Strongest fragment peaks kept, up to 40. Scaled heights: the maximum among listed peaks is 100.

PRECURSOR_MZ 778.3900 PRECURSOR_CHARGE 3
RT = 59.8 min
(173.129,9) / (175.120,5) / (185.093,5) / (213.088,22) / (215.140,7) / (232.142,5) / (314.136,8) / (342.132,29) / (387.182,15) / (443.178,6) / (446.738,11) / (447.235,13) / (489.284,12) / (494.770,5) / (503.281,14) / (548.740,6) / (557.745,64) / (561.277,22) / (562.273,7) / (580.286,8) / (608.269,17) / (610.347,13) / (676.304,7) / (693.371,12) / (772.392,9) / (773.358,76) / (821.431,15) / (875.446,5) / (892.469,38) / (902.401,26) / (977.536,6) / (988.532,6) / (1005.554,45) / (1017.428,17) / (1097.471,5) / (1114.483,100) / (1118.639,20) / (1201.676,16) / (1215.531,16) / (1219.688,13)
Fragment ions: 175.120 [y1 +R], 232.142 [y2 +G], 447.235 [y4 +SQ], 561.277 [y5 +N], 676.304 [y6 +D], 773.358 [y7 +P], 387.182 [y7 2+], 902.401 [y8 +E], 1017.428 [y9 +D], 1114.483 [y10 +P], 557.745 [y10 2+], 1215.531 [y11 +T], 608.269 [y11 2+], 580.286 [b5], 693.371 [b6 +L], 821.431 [b7 +Q], 892.469 [b8 +A], 446.738 [b8 2+], 1005.554 [b9 +L], 503.281 [b9 2+], 1118.639 [b10 +L], 1219.688 [b11 +T], 610.347 [b11 2+], 548.740 [y10-H2O 2+], 562.273 [b5-H2O], 875.446 [b8-NH3], 988.532 [b9-NH3], 494.770 [b9-NH3 2+], 1201.676 [b11-H2O], 173.129 [a2], 772.392 [precursor-H2O 3+], 185.093 [int PD-CO], 213.088 [int PD], 215.140 [int LT], 314.136 [int TPD], 342.132 [int PDE], 443.178 [int TPDE]
Best hit: SLNQHLQALLTPDEPDNSQGR 0.99
Calculated monoisotopic mass: 2332.1408 Da
Precursor error: +3.2 ppm
Bond coverage: 15 of 20
Protein: NBPF family member NBPF3 (NBPF3, Q9H094)
Protein positions: 178-198
Species: Homo sapiens

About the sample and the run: The sample material stems from Homo sapiens. Proteolysis: trypsin. The experiment used HCD for fragmentation.